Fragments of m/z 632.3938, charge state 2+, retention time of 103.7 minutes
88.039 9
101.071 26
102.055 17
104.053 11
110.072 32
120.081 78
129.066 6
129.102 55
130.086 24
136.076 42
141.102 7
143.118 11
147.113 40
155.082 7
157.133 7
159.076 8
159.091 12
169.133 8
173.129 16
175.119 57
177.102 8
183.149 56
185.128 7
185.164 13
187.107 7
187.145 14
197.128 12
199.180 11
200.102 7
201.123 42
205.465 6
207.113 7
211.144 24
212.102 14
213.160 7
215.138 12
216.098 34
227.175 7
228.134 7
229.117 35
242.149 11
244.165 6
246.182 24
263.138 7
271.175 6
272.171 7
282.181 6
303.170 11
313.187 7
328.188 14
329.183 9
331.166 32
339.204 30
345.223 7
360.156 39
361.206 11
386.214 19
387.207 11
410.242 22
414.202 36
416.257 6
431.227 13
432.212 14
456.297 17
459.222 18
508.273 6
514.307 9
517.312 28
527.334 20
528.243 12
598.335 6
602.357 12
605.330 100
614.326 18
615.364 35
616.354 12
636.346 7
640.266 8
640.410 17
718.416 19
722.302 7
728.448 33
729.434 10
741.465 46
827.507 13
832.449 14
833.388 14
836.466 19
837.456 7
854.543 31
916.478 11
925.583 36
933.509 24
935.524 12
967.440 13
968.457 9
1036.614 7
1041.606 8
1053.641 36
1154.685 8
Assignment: PIQALTLAPAIR (0.99)
Modified residues: none | Elemental formula: C58H102N16O15 | Calculated monoisotopic mass: 1262.7711 Da | Error: +1.6 ppm | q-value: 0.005 | Peptide ends: one end was not made by the enzyme
Peak annotations: [(175.12, "y1"), (456.30, "y4"), (527.33, "y5"), (640.41, "y6"), (741.47, "y7"), (854.54, "y8"), (925.58, "y9"), (1053.64, "y10"), (211.14, "b2"), (339.20, "b3"), (410.24, "b4"), (271.18, "y2-NH3"), (1036.61, "y10-NH3"), (183.15, "a2"), (282.18, "int(LAP)"), (313.19, "int(IQA)"), (101.07, "Imm-Q")]

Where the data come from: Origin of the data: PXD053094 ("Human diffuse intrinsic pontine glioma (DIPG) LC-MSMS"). The sample was obtained from Homo sapiens. Recorded for this sample: material: anti-Flag immunoprecipitate from whole-cell lysate; extract: Flag affinity pull-down, SDS-PAGE gel bands. The protein sample was treated with trypsin for digestion. Acquisition: HCD on Q Exactive HF.